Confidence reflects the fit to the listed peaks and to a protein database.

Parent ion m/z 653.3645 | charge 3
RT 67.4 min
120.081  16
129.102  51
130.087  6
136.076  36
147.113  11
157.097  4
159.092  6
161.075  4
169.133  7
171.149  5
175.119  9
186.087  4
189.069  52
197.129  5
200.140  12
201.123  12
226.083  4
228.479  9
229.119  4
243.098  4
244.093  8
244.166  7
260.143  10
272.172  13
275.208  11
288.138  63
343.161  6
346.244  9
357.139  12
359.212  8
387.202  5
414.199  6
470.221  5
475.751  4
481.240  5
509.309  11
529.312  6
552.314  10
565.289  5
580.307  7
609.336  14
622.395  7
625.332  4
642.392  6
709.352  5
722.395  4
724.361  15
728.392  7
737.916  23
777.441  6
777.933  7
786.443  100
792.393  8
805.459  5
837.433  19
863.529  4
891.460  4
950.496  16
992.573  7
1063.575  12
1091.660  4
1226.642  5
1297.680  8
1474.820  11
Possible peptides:
  MGVVPPGTQVEQLLYAKK (confidence 99%)
Mass error: +0.5 ppm
Share of listed intensity explained: 65%
Ions assigned: {"y14(2+)": 786.443, "b3": 288.138, "b2": 189.069, "y1-H2O": 129.102, "imm. Y": 136.076, "y13(2+)": 737.916, "int VE-CO": 201.123, "int AK": 200.140, "y2": 275.208, "y1": 147.113, "y4": 509.309, "y13": 1474.820, "a3": 260.143, "y3": 346.244, "a4": 359.212, "int PPGTQV": 580.307, "int VP-CO": 169.133, "y14-NH3(2+)": 777.933, "y8": 992.573, "y5": 622.395, "y1-NH3": 130.087, "y14-H2O(2+)": 777.441, "int VP": 197.129, "b4": 387.202, "int PPGTQ": 481.240, "int GV": 157.097, "int VE": 229.119, "y9": 1091.660, "a2": 161.075, "y7": 863.529}

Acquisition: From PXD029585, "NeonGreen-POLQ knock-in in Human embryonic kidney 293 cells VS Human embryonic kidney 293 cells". The sample was taken from Homo sapiens. Experimental condition: strain: HEK-293T; material: nuclear extract; extract: mNeonGreen-Trap immunoprecipitation. For digestion, trypsin was used. Fragmentation was carried out by HCD, with Orbitrap Exploris 480 as the instrument.